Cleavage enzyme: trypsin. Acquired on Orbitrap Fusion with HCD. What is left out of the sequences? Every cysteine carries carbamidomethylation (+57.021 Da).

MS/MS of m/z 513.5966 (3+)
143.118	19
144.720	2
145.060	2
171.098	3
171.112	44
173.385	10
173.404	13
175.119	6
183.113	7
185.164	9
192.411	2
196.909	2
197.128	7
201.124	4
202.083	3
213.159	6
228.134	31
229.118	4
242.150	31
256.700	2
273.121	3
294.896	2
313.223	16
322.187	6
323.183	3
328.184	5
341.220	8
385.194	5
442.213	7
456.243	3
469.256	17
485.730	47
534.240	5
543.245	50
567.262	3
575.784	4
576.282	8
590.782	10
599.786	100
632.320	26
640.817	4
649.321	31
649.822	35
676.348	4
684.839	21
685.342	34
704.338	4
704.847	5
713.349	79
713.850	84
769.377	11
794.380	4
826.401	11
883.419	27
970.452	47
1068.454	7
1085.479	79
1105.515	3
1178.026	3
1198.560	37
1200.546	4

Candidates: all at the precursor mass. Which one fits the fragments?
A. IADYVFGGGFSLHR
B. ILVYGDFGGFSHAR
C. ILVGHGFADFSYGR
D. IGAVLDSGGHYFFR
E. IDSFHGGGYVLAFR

D, namely IGAVLDSGGHYFFR.

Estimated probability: 0.99
Peak assignments: a2 143.118, internal SG 145.060, b2 171.112, y1 175.119, internal VL-CO 185.164, internal LD-CO 201.124, internal SGG 202.083, internal VL 213.159, internal GAV 228.134, internal LD 229.118, b3 242.150, a4 313.223, y2 322.187, b4 341.220, y5²⁺ 385.194, y7²⁺ 442.213, y3 469.256, y8²⁺ 485.730, y9-H2O²⁺ 534.240, y9²⁺ 543.245, y10-H2O²⁺ 590.782, y10²⁺ 599.786, y4 632.320, y11²⁺ 649.321, y11²⁺ M+1 649.822, y12²⁺ 684.839, y12²⁺ M+1 685.342, y13-H2O²⁺ 704.338, y13²⁺ 713.349, y13²⁺ M+1 713.850, y5 769.377, y6 826.401, y7 883.419, y8 970.452, y9-NH3 1068.454, y9 1085.479, y10 1198.560